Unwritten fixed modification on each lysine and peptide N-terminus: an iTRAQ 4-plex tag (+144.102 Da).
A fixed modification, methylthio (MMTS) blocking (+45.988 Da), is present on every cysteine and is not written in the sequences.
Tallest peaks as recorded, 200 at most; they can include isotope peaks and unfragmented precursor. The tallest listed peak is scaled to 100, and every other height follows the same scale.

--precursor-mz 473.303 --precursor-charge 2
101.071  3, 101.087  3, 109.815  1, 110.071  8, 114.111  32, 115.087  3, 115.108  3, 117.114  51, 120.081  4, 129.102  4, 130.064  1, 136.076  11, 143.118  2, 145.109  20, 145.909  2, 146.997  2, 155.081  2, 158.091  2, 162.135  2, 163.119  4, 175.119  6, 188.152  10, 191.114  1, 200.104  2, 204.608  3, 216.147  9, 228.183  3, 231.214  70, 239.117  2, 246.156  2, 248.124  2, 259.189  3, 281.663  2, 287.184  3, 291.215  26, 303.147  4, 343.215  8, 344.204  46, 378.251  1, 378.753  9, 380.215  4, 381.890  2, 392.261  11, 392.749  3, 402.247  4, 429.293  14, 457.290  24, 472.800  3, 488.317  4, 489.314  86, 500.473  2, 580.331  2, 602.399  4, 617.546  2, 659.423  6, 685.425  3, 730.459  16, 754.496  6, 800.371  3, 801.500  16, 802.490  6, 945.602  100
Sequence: AAGIPTK - very high, 99%
Monoisotopic mass: 944.5899 Da
Explained intensity: 67%
Bonds covered: 6 of 6
Fragment matches: y1 291.22; y2 392.26; y3 489.31; y4 602.40; y5 659.42; y6 730.46; b1 216.15; b2 287.18; b3 344.20; b4 457.29; a1 188.15; a2 259.19; a4 429.29; parent 945.60; tag ion 145.11; tag reporter 114.11; tag reporter 115.11; tag reporter 117.11

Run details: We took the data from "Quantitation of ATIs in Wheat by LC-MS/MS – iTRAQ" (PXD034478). The study covers Triticum aestivum and Triticum turgidum subsp. durum. Amylase/trypsin inhibitors (ATIs) were silenced in common wheat (Bobwhite, by RNAi) and durum wheat (Svevo, by CRISPR-Cas9 editing), and controls and silenced lines were compared by several LC-MS/MS quantitation approaches. In this iTRAQ dataset each durum or common wheat repetition combined the control cultivar (two channels) and one silenced line (two channels) in a 4-plex, fractionated into 12 high-pH fractions. The proteins were cleaved with trypsin. Spectra from Q Exactive HF.